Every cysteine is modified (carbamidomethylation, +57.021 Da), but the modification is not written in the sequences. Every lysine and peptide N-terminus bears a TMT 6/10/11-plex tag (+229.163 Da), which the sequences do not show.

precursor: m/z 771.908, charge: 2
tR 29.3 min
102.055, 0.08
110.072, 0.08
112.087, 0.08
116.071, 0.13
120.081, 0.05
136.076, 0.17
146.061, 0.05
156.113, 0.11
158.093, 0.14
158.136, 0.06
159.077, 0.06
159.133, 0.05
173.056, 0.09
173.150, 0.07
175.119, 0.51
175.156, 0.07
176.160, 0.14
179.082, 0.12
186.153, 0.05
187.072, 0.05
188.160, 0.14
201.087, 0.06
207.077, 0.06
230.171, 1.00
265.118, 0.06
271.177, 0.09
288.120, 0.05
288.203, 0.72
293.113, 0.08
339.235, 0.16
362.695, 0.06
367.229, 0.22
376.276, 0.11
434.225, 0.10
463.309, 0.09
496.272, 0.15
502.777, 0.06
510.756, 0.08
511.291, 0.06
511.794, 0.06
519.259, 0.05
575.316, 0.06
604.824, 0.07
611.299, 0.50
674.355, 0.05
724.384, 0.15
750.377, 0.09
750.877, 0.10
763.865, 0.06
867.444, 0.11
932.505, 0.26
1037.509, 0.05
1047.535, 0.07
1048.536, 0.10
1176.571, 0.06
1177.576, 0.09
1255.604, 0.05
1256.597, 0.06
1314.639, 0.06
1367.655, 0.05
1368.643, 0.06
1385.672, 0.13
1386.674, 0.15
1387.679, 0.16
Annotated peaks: y1 at 175.119, y2 at 288.203, y5 at 575.316, y8 at 932.505, y9 at 1047.535, y10 at 1176.571, b1 at 367.229, b2 at 496.272, b3 at 611.299, b4 at 724.384, b5 at 867.444, b5^2+ at 434.225, b9 at 1255.604, y1-NH3 at 158.093, y2-NH3 at 271.177, b7-H2O at 1037.509, b7-H2O^2+ at 519.259, a1 at 339.235, int SA at 159.077, int AE at 201.087, int SAE at 288.120, imm(E) at 102.055, imm(H) at 110.072, imm(R-NH3) at 112.087, cleaved tag at 230.171, b9 13C at 1256.597
Matches:
1. HEDLE[Methyl]TSAELR (90%)
Modifications: methylation on E5; Molecular formula: C62[13C]4H108N17[15N]O24; Calculated mass: 1541.7888 Da; Cleavages seen: 8 of 10; Source protein: Titin (Ttn, A2ASS6); Protein positions: 9706-9716

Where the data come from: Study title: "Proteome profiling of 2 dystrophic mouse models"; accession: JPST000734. Sample from Mus musculus. Experimental condition: strain: C57BL/6 background; material: tibialis anterior muscle; health: mixed: healthy and Duchenne muscular dystrophy models; time: 16 weeks of age; multiplexed genotypes: wild type, mdx, mdx52 (3 mice each); fraction: IEF fraction 50. The protease here was trypsin. Spectra were recorded on Q Exactive using HCD fragmentation.